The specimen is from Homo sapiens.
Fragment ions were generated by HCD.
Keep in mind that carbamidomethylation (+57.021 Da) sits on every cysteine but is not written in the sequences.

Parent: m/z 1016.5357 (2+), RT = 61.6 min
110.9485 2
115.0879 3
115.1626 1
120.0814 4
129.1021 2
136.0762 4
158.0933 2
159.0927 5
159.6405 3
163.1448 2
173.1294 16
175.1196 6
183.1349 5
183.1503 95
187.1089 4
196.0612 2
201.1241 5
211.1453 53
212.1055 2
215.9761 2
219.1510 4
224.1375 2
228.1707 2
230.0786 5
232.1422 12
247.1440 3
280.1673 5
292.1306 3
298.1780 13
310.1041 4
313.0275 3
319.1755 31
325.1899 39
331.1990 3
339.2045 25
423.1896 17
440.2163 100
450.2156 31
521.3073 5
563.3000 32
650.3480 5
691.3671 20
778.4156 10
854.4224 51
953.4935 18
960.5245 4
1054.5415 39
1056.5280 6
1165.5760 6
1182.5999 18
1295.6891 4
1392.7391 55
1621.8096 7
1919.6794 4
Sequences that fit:
  SLPINDPLQTVYQLMSGR, probability 0.99
Mods: none; Molecular formula: C89H146N24O28S; Error: +5.4 ppm; Bonds covered: 14 of 17; Order not shown by the fragments: S1-L2, N5-D6, Y12-Q13
Explained peaks: 175.12 y1, 232.14 y2, 319.18 y3, 450.22 y4, 563.30 y5, 854.42 y7, 953.49 y8, 1054.54 y9, 1182.60 y10, 1295.69 y11, 1392.74 y12, 1621.81 y14, 201.12 b2, 298.18 b3, 158.09 y1-17, 1165.58 y10-17, 280.17 b3-18, 960.52 b9-18, 173.13 a2, 183.15 internal LP-28, 211.15 internal LP, 230.08 internal ND, 292.13 internal YQ, 325.19 internal PIN, 339.20 internal PLQ, 440.22 internal PIND, 136.08 Y immonium